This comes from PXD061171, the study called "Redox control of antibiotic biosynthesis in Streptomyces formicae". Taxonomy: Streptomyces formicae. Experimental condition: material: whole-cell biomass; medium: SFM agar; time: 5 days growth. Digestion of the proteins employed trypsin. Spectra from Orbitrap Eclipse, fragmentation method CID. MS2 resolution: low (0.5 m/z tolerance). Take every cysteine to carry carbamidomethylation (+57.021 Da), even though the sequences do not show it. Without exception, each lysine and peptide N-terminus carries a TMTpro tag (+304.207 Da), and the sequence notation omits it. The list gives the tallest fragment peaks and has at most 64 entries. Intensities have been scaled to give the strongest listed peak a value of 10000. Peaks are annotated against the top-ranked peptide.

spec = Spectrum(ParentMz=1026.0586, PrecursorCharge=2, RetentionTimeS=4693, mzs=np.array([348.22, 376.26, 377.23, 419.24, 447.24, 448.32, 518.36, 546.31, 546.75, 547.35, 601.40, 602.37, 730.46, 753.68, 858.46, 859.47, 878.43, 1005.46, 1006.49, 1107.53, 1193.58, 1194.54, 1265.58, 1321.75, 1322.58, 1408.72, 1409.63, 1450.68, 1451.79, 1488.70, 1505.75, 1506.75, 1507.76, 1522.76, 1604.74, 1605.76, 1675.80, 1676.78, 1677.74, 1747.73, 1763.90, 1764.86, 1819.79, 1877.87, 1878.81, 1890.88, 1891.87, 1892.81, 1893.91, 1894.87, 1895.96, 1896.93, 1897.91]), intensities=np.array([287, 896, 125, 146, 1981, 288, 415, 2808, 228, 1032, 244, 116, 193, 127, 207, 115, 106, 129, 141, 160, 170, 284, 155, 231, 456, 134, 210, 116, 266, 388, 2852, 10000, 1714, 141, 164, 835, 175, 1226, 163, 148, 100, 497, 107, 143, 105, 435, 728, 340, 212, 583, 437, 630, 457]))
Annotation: y15+ 1505.75, b3+ 546.31, b2+ 447.24, b1+ 376.26, a3+ 518.36, y15-NH3+ 1488.70, b2+ iso1 448.32, a1+ 348.22, y5+ 601.40, b7+ 858.46, b1+ iso1 377.23, y5+ iso1 602.37, b16+ 1763.90
Candidate peptides:
- AAVPSGASTGAFEAIELR (0.99)
PTMs: only the fixed ones; Molecular formula: C84[13C]7H148N22[15N]2O29; Calculated mass: 2050.1020 Da; Precursor error: +0.3 ppm; Matched intensity: 31%; Bonds covered: 6 of 17; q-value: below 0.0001; Protein's organism: Streptomyces formicae; Measured neutral mass: 2050.103 Da; Residues whose order the peaks leave open: P4-A7, S8-E13, A14-E16, L17-R18